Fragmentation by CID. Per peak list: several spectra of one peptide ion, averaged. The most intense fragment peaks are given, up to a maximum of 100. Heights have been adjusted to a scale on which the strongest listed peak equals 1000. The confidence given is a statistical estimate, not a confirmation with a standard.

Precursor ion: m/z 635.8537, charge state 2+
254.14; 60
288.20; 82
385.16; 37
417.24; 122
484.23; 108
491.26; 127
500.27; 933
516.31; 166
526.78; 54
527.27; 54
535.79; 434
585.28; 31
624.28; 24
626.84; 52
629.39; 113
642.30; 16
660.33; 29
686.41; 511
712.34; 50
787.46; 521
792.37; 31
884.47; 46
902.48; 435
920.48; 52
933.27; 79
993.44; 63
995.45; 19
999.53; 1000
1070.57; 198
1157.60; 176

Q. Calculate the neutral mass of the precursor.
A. 1269.693 Da [(m/z − 1.00728) × 2].

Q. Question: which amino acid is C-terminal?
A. R (arginine).

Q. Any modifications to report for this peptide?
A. The answer is no.

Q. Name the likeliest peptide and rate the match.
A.
1. LSAPDTGIVELR: 0.99

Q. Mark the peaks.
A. 288.20 y(2) +LR; 417.24 y(3) +E; 516.31 y(4) +V; 629.39 y(5) +I; 686.41 y(6) +G; 787.46 y(7) +T; 902.48 y(8) +D; 999.53 y(9) +P; 500.27 y(9)++; 1070.57 y(10) +A; 535.79 y(10)++; 1157.60 y(11) +S; 484.23 b(5); 585.28 b(6) +T; 642.30 b(7) +G; 884.47 y(8)-H2O; 491.26 y(9)-H2O++; 526.78 y(10)-H2O++; 527.27 y(10)-NH3++; 254.14 b(3)-H2O; 626.84 p-H2O++; 385.16 internal-APDT

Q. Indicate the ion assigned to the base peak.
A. That's y(9) at m/z 999.53, in other words the last 9 residues (PDTGIVELR), charge 1+.

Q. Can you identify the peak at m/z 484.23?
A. m/z 484.23 is assigned as b(5), that is, the first 5 residues (LSAPD), charge 1+.

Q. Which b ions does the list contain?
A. b5, b6 and b7.

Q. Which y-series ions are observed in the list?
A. y2, y3, y4, y5, y6, y7, y8, y9, y10 and y11.